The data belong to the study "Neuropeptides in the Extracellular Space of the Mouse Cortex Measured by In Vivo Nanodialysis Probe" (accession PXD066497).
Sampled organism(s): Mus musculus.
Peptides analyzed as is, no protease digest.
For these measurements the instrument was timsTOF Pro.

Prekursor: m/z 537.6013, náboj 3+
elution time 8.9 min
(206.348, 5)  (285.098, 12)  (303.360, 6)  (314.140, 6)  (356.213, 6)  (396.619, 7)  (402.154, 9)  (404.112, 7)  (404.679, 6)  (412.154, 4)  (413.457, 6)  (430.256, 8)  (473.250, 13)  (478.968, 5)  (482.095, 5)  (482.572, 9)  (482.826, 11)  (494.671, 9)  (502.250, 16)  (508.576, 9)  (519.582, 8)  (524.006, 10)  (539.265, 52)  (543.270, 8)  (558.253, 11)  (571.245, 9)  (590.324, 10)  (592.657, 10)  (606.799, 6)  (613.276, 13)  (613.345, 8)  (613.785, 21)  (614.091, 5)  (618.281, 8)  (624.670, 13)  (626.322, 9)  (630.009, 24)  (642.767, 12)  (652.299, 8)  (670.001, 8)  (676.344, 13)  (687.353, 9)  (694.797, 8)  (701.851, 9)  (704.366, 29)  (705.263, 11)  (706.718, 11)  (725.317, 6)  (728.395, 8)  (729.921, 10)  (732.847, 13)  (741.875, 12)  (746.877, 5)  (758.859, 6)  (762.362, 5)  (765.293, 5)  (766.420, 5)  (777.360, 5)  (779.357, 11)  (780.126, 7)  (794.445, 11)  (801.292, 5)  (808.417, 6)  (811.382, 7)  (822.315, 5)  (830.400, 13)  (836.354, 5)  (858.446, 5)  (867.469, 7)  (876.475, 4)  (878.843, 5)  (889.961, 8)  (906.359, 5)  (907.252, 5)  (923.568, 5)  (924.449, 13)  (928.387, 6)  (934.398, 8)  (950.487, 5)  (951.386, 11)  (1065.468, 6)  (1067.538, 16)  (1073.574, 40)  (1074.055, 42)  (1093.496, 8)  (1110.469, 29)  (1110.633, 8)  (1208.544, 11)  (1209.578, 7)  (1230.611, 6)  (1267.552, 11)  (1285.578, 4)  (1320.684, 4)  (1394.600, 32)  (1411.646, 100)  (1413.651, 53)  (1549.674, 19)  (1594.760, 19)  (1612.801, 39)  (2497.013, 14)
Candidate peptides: {"AKWDYDKNEWKK": "good"}
Calculated monoisotopic mass: 1609.7889 Da; Mass error: -4.2 ppm; Cleavages seen: 4 of 11; Protein: Cytochrome c oxidase subunit 4 isoform 1, mitochondrial (Cox4i1, P19783); Residues: 158-169; Protein's organism: Mus musculus; Residues whose order the peaks leave open: A1-K2, W3-K7, E9-K11
Peak labels: 590.324 = y(4); 704.366 = y(5); 1411.646 = y(10); 732.847 = b(11) 2+; 687.353 = y(5)-NH3; 1208.544 = y(9)-NH3